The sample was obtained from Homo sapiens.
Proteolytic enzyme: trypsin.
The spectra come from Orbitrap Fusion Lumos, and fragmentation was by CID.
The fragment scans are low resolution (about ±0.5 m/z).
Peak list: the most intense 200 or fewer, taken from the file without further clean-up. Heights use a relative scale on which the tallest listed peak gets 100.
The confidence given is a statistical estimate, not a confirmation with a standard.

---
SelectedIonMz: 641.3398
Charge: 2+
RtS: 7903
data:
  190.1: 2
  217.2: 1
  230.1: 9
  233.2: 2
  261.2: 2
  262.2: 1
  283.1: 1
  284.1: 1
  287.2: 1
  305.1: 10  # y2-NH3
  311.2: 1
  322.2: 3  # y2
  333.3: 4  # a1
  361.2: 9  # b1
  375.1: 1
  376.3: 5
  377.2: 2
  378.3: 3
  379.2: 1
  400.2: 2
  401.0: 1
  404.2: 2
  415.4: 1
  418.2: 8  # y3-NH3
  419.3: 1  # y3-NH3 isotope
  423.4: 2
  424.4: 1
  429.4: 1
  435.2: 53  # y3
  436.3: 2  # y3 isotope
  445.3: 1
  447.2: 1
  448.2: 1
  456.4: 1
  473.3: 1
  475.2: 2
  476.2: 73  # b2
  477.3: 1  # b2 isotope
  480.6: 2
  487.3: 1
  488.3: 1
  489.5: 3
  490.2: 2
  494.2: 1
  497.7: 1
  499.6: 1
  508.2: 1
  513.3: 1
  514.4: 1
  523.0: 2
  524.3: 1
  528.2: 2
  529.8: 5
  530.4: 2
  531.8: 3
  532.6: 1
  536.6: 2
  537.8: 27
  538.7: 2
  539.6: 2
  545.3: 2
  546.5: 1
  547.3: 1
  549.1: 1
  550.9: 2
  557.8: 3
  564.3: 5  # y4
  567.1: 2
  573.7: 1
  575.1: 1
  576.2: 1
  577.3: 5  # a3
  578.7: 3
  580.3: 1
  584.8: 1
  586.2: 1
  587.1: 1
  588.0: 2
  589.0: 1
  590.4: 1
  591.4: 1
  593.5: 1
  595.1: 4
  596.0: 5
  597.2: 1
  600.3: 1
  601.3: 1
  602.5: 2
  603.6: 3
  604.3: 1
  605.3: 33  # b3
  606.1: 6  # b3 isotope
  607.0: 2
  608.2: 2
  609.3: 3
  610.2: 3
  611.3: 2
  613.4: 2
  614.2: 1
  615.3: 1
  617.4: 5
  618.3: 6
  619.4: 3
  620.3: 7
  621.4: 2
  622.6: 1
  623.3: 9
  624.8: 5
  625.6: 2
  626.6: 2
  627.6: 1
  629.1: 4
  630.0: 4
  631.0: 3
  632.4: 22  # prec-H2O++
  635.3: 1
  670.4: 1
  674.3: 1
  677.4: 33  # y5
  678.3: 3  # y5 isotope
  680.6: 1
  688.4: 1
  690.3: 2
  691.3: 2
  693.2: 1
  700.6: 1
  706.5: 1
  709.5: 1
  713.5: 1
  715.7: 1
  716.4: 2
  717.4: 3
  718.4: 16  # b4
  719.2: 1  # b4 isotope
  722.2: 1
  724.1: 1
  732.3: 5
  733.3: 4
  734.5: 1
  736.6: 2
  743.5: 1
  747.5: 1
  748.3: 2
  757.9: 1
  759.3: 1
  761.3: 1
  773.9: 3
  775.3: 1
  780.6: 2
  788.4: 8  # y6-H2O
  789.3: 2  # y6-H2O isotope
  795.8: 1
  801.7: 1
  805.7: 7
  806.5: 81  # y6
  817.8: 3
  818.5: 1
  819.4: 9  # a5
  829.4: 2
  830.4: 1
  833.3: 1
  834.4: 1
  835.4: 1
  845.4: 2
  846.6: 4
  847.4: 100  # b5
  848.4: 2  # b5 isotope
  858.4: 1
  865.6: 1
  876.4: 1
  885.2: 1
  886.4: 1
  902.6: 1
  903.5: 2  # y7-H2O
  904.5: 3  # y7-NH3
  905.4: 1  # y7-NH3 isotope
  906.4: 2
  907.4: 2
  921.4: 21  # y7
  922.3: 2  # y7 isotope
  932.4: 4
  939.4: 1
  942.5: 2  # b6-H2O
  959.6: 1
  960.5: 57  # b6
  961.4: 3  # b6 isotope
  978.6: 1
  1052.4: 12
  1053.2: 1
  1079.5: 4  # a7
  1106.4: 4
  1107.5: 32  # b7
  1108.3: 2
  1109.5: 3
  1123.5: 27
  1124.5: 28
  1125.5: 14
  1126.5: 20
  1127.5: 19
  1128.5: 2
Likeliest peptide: (tmt)-MDELQ(deam)LFR
Estimated confidence: firm, 99%
Theoretical neutral mass: 1280.6638 Da; Error: +1.0 ppm; Matched intensity: 58%; Cleavages seen: 7 of 7; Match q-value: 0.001